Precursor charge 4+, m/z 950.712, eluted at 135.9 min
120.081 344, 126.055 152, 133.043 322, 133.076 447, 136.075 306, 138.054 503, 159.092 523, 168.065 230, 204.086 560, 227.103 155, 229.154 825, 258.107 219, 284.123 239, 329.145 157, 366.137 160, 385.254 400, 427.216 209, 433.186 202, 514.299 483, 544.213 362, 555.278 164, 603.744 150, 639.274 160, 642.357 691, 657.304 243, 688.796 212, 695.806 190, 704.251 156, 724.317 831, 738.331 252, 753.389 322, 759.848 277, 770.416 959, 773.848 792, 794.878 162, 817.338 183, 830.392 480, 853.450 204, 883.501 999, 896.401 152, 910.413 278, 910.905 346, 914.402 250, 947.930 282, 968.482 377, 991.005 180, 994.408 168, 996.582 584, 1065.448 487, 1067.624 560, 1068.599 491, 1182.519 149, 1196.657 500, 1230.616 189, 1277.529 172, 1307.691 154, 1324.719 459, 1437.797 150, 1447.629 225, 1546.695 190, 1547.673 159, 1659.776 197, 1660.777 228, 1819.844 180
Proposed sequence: APDAGGC[+57.0215]LHADPDLGVLC[+57.0215]PTGC[+57.0215]QLQEALLQQERPI
Match confidence: 0.99
Alternatives: none found
Calculated monoisotopic mass: 3798.8128 Da
Bonds covered: 19 of 34
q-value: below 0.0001
Protein's organism: Homo sapiens
Measured neutral mass: 3798.819 Da
Specificity: one end was not made by the enzyme
Stretches of unproven order: A1-D3, A4-D11, P12-D13, P19-Q23, P34-I35
Ion assignments: y7 (883.501) | y6 (770.416) | b15++ (724.317) | y2 (229.154) | b16++ (773.848) | y5 (642.357) | y8 (996.582) | y9 (1067.624) | y10 (1196.657) | b11 (1065.448) | y4 (514.299) | b17++ (830.392) | y11 (1324.719) | y3 (385.254) | immonium C(cam) (133.043) | y6-NH3 (753.389) | b18++ (910.413) | internal-PTGC[+57.0215]QL (657.304) | b3 (284.123) | b17 isotope (1660.777) | b15 (1447.629) | internal-QE (258.107) | b17 (1659.776) | b16 (1546.695) | b14++ (695.806) | y17++ (991.005) | b13 (1277.529) | b13++ (639.274) | internal-QEA (329.145) | y11-NH3 (1307.691) | y12 (1437.797)

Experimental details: Species of origin: Homo sapiens. Sample conditions: material: L-PRF conditioned medium; extract: conditioned medium, 3 kDa ultrafiltration. Enzyme: trypsin. Fragment spectra were generated by HCD and measured on LTQ Orbitrap Elite.